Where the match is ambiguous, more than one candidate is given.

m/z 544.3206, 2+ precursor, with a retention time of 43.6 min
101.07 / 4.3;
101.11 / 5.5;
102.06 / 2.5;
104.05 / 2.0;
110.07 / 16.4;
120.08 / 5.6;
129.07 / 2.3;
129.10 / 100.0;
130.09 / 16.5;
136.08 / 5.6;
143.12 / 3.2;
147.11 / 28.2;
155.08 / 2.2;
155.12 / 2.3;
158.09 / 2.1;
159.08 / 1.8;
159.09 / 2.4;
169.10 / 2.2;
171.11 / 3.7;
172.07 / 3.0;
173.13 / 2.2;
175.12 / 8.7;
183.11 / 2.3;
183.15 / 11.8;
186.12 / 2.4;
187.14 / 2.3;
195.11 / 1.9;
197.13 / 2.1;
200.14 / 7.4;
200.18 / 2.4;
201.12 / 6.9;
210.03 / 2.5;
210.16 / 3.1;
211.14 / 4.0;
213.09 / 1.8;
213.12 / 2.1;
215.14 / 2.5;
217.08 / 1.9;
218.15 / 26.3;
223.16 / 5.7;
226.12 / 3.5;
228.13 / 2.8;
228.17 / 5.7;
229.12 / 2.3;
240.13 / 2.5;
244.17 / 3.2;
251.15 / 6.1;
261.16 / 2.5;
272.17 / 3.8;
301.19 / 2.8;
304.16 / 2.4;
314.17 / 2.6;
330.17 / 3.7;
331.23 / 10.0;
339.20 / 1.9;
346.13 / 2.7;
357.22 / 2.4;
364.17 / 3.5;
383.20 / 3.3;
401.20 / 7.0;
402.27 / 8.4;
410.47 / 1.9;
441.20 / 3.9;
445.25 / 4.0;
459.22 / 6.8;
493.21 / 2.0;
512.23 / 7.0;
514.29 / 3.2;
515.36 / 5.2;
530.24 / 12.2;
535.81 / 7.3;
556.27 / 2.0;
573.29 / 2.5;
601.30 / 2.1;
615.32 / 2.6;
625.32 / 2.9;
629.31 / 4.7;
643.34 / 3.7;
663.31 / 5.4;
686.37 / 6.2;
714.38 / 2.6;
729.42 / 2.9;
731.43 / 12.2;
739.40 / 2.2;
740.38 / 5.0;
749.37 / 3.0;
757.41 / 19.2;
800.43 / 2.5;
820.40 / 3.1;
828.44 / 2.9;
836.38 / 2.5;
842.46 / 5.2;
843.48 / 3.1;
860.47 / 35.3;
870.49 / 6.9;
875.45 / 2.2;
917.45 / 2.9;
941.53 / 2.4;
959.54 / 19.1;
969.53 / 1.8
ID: KVESELAIAK
Reliability: 0.99
Monoisotopic mass: 1086.6285 Da | Source protein: Uncharacterized protein (DPMN_174094, A0A9D4E2U0) | Residues the ladder does not order: S4-E5
Labelled peaks:
a1 101.11
imm E 102.06
y1-H2O 129.10
y1-NH3 130.09
y1 147.11
y2-H2O 200.14
a2 200.18
y2-NH3 201.12
b2-H2O 210.16
b2-NH3 211.14
int. ES 217.08
y2 218.15
b2 228.17
int. VE 229.12
int. ELA 314.17
int. SEL 330.17
y3 331.23
b3-H2O 339.20
int. ESE 346.13
b3 357.22
int. SELA 401.20
y4 402.27
y5 515.36
p-NH3²⁺ 535.81
b5-NH3 556.27
b5 573.29
b6 686.37
y7 731.43
b7-H2O 739.40
b7-NH3 740.38
b7 757.41
y8-H2O 842.46
y8 860.47
b8 870.49
b9 941.53
y9 959.54

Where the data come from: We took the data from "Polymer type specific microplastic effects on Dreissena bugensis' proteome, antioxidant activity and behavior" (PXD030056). Taxon: Dreissena rostriformis bugensis. Digestive gland lysed in urea/thiourea/CHAPS buffer, sonicated, reduced, alkylated and trypsin-digested in solution; nano-LC on PepMap C18 (50 cm) with 170 min gradient; Q Exactive HF-X data-dependent acquisition, top 15. Experimental condition: material: digestive gland. Peptides were generated by digestion with trypsin. Instrument: Q Exactive HF-X.